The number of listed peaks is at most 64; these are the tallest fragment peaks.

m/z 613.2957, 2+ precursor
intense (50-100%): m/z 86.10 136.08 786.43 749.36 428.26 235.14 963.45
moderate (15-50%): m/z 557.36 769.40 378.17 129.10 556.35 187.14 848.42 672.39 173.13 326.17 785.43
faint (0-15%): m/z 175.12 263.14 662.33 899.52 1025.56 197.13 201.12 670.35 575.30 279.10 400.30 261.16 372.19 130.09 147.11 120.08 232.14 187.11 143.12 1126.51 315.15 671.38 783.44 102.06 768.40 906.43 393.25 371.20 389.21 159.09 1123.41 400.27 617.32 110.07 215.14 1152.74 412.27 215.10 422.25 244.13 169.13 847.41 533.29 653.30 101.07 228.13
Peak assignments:
  147.11 y1 +K
  261.16 y2 +N
  389.21 y3 +Q
  575.30 y4 +W
  662.33 y5 +S
  749.36 y6 +S
  848.42 y7 +V
  963.45 y8 +D
  1126.51 y9 +Y
  263.14 b2 +VY
  378.17 b3 +D
  129.10 y1-H2O
  130.09 y1-NH3
  244.13 y2-NH3
  371.20 y3-H2O
  372.19 y3-NH3
  235.14 a2
  101.07 immonium Q
  136.08 immonium Y
  159.09 immonium W
Ranked matches:
1. VYDVSSWQNK	high
Modified residues: none
Molecular formula: C55H80N14O18
Calculated mass: 1224.5775 Da
Mass error: -0.5 ppm
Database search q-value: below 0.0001
From protein: Fatty acid desaturase, putative (A0A3Q0KLZ3)
Residues: 28-37
Protein's organism: Schistosoma mansoni
Order not shown by the fragments: none
Probable co-eluting peptide: SLLELHEVASK (2+, m/z 613.34): b2 201.12, y5 533.29, y6 670.35, y7 783.44, y9 1025.56

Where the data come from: The sample was obtained from Schistosoma mansoni. The sample: material: esophageal fragment of adult worm; time: adult, 45 days after mouse infection. Proteins were digested with trypsin. MS instrument: Q Exactive HF.